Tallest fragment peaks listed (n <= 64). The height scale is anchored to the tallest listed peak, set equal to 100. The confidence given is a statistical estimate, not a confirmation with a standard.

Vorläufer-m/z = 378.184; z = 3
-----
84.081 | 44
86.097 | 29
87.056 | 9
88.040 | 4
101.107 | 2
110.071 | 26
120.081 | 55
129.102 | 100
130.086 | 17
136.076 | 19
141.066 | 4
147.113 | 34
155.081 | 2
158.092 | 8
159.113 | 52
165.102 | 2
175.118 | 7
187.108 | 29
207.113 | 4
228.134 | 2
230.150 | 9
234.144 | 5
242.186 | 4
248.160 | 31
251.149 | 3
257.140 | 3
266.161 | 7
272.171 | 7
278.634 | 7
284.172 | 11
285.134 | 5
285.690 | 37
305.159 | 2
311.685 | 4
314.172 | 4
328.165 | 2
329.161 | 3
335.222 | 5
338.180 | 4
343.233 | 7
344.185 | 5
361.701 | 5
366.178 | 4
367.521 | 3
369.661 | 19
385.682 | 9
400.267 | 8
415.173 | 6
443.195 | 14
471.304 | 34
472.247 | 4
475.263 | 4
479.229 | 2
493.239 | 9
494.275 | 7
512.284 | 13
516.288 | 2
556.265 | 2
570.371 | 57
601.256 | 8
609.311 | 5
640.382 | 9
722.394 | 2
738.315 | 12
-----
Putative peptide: FHRDVDDTK, 0.99
PTMs: none; Molecular formula: C48H73N15O17; Order not shown by the fragments: R3-D4
Peak annotations:
K-NH3 immonium: 84.081
D immonium: 88.040
K immonium: 101.107
H immonium: 110.071
F immonium: 120.081
y1-H2O+: 129.102
y1-NH3+: 130.086
y1+: 147.113
y2-H2O+: 230.150
y2+: 248.160
a2+: 257.140
b4++: 278.634
b2+: 285.134
b5++: 328.165
y8+++: 329.161
b6++: 385.682
b7++: 443.195
y8++: 493.239
b4+: 556.265

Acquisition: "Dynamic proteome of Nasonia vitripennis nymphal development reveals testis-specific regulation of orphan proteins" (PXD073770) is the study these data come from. The biological material was derived from Nasonia vitripennis. Digestion: trypsin. Data were collected on Q Exactive HF.